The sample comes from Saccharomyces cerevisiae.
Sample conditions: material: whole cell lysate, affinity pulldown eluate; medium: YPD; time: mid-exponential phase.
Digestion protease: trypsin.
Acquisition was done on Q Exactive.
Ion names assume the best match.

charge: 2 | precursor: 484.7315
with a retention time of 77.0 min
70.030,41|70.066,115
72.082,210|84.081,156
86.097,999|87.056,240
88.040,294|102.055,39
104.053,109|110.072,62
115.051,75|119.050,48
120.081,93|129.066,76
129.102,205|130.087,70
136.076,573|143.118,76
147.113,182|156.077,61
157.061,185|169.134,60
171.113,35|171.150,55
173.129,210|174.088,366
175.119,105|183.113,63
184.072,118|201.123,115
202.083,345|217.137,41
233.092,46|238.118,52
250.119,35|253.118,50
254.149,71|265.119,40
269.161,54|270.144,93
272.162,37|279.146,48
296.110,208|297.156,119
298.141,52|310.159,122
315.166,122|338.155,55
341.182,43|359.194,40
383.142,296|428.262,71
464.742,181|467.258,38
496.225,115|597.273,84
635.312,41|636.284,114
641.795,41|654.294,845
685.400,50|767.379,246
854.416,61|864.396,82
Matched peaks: 84.081 = imm. K-NH3 | 86.097 = imm. L/I | 87.056 = a1 | 129.102 = y1-H2O | 130.087 = y1-NH3 | 143.118 = int(IG-CO) | 147.113 = y1 | 171.113 = int(IG) | 173.129 = int(SI-CO) | 174.088 = a2 | 183.113 = int(SI-H2O) | 184.072 = b2-H2O | 201.123 = int(SI) | 202.083 = b2 | 254.149 = int(IGT-H2O) | 272.162 = int(IGT) | 296.110 = y2 | 297.156 = b3-H2O | 298.141 = b3-NH3 | 315.166 = b3 | 359.194 = int(SIGT) | 383.142 = y3 | 496.225 = y4 | 597.273 = y5 | 636.284 = y6-H2O | 654.294 = y6 | 767.379 = y7 | 854.416 = y8
Match: NSIGTLSC(mmts)K (confidence 99%)
Modifications: methylthio (MMTS) blocking on C8 | Elemental formula: C38H69N11O14S2 | Monoisotopic mass: 967.4467 Da | Mass error: +1.8 ppm | Intensity explained: 62% | Protein match: Transcription elongation factor 1 (ELF1, P36053) | Residues: 42-50 | Taxon: Saccharomyces cerevisiae | Measured neutral mass: 967.448 Da | Residues the ladder does not order: none